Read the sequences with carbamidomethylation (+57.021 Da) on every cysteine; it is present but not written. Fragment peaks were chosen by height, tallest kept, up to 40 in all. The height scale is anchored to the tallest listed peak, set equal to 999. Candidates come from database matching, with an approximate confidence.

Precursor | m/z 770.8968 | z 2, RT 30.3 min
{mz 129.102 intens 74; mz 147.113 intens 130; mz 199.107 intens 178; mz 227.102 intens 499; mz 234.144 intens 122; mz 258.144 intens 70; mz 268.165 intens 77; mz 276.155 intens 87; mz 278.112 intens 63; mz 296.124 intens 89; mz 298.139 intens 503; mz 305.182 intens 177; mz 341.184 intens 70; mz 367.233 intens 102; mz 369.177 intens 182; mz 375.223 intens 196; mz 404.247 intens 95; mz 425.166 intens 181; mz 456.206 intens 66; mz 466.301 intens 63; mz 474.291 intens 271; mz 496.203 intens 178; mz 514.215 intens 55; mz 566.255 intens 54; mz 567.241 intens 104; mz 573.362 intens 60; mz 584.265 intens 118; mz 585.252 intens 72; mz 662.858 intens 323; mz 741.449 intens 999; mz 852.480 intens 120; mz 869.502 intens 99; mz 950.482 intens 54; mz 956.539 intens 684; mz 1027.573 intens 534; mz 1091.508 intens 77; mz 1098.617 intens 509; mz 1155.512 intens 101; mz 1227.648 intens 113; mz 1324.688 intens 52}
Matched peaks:
  147.11 y1
  276.16 y2
  375.22 y3
  474.29 y4
  573.36 y5
  741.45 y7
  869.50 y8
  956.54 y9
  1027.57 y10
  1098.62 y11
  1227.65 y12
  1324.69 y13
  662.86 y13^2
  514.22 b5
  585.25 b6
  129.10 y1-H2O
  258.14 y2-H2O
  852.48 y8-NH3
  296.12 b3-H2O
  425.17 b4-H2O
  496.20 b5-H2O
  567.24 b6-H2O
  199.11 internal PE-CO
  227.10 internal PE
  268.17 internal PAV
  298.14 internal PEA
  367.23 internal PAVV
  369.18 internal PEAA
  456.21 internal PEAAS
  466.30 internal PAVVV
  584.27 internal PEAASQ
Top hit: ESPEAASQPAVVVEK (confidence 99%)
PTMs: none; Calculated mass: 1539.7781 Da; Precursor error: +0.6 ppm; Share of listed intensity explained: 89%; Backbone bonds with an ion: 12 of 14; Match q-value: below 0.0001; Protein: Uncharacterized protein (SMACR_06292, A0A8S8ZWH9); Location: 593-607; Protein's organism: Sordaria macrospora; Observed mass: 1539.779 Da; Order not shown by the fragments: E1-S2, P9-A10

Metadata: Sample origin: Sordaria macrospora. Sample details: strain: R19027 (wild type); genotype: wild type; genome: PRJNA391581; material: mycelium; time: 7 days; medium: BMM liquid medium; method: trypsin digestion, pH 8. The digesting enzyme was trypsin.